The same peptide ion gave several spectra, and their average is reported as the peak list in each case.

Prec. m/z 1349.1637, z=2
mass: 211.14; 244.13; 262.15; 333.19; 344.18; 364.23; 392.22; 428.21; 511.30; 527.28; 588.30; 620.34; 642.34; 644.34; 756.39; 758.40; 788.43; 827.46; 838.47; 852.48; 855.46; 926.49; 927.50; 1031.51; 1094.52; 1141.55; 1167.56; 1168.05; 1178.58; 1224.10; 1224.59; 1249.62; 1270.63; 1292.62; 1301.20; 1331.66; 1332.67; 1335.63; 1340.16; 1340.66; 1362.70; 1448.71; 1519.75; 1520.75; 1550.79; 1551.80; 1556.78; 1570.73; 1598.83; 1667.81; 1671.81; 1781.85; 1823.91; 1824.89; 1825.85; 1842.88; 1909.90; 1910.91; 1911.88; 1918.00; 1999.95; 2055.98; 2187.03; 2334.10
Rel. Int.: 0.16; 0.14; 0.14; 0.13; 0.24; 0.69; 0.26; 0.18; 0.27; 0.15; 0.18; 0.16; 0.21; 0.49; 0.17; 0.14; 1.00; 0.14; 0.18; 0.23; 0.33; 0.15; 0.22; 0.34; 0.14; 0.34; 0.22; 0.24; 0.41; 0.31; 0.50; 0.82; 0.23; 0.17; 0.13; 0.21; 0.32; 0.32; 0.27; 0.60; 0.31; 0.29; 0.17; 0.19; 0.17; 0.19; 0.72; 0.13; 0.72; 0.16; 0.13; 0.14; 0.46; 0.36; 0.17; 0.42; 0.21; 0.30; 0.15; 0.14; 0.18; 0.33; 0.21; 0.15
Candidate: IHLFMGGVGNDGHIAFNEPASSLASR (very high)
Mods: none; Elemental formula: C118H181N35O36S; Monoisotopic mass: 2696.3129 Da; Bond coverage: 17 of 25; Organism: Escherichia coli
Annotation: y2 262.15, y3 333.19, b3 364.23, b4 511.30, PASSLA internal 527.28, y6 620.34, b5 642.34, b7 756.39, y8 788.43, a8 827.46, b8 855.46, y10 1031.51, b11 1141.55, y11 1178.58, y24 2+ 1224.10, y24 2+ isotope 1224.59, y12 1249.62, y25 2+ 1292.62, b13 1335.63, parent-H2O 2+ 1340.16, parent-NH3 2+ 1340.66, y13 1362.70, b14 1448.71, b15 1519.75, b15 isotope 1520.75, y15 1556.78, y16 1671.81, y18-NH3 1825.85, y18 1842.88, b18 1909.90, b18 isotope 1910.91, y21 2055.98, y22 2187.03, y23 2334.10

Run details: The sample analysed here came from Escherichia coli. These are HCD spectra.